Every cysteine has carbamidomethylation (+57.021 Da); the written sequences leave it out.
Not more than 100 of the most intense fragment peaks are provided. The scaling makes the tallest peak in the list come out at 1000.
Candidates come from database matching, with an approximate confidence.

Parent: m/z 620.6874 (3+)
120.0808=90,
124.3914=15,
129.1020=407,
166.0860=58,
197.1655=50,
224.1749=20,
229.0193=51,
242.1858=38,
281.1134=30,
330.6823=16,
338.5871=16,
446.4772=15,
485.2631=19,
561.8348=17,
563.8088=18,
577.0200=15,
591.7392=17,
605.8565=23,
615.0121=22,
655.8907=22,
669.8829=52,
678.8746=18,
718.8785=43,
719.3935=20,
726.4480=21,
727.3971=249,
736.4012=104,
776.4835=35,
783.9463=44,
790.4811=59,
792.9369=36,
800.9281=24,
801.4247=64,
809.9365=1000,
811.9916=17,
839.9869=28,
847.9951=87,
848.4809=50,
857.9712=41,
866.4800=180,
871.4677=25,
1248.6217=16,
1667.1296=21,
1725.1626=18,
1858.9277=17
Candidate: KLPFQRLVREIAQDF [90%]
Cleavages seen: 5 of 14 | Precursor neutral mass: 1859.040 Da | Stretches of unproven order: P3-A12
What each peak is: y1 at 166.0860 | y2 at 281.1134 | y13^2+ at 809.9365 | y14^2+ at 866.4800 | b2 at 242.1858 | b12^2+ at 726.4480 | b13^2+ at 790.4811 | b14^2+ at 847.9951 | y11-18^2+ at 678.8746 | y13-18^2+ at 800.9281 | y13-17^2+ at 801.4247 | y14-17^2+ at 857.9712 | b2-18 at 224.1749 | prec-17^3+ at 615.0121 | imm F at 120.0808

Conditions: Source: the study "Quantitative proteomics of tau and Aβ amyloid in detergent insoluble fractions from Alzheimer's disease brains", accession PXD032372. The analysed material came from Homo sapiens. Experimental condition: material: frontal cortex; clinical group: Alzheimer's disease. The peptides come from proteins digested with Lys-N. Instrument: Orbitrap Eclipse (fragmentation by HCD).